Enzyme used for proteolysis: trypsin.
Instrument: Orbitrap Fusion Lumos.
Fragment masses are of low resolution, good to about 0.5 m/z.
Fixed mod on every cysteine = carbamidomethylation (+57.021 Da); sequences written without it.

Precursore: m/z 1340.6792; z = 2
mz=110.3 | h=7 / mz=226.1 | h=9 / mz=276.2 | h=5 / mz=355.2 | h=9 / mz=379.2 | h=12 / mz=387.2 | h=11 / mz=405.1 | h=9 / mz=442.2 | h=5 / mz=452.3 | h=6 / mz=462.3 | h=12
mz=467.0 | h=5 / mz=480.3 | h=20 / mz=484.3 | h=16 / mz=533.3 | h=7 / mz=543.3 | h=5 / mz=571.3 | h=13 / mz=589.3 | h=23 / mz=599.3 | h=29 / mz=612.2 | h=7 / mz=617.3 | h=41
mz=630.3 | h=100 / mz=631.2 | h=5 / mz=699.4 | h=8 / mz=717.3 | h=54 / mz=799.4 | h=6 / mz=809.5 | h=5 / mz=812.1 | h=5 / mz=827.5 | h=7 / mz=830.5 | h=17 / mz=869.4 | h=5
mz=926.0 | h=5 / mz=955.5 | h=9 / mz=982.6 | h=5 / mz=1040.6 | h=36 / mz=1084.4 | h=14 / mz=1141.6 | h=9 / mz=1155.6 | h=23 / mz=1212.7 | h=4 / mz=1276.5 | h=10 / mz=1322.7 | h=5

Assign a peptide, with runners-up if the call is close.
GALHTHPLQEAPESATPLLSPQEEK
Assignment confidence: confident, 99%

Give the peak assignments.
  276.2 y(2)
  405.1 y(3)
  533.3 y(4)
  630.3 y(5)
  717.3 y(6)
  830.5 y(7)
  1040.6 y(9)
  1141.6 y(10)
  1212.7 y(11)
  1276.5 y(23)++
  379.2 b(4)
  480.3 b(5)
  617.3 b(6)
  827.5 b(8)
  955.5 b(9)
  1084.4 b(10)
  1155.6 b(11)
  869.4 b(17)++
  926.0 b(18)++
  982.6 b(19)++
  387.2 y(3)-H2O
  612.2 y(5)-H2O
  699.4 y(6)-H2O
  462.3 b(5)-H2O
  599.3 b(6)-H2O
  809.5 b(8)-H2O
  452.3 a(5)
  589.3 a(6)
  799.4 a(8)
  631.2 y(5) iso1

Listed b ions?
b4, b5, b6, b8, b9, b10, b11, b17, b18 and b19.

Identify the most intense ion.
The ion observed at m/z 630.3 is y(5). It represents the last 5 residues (PQEEK), charge 1+.

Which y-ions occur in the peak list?
y2, y3, y4, y5, y6, y7, y9, y10, y11 and y23.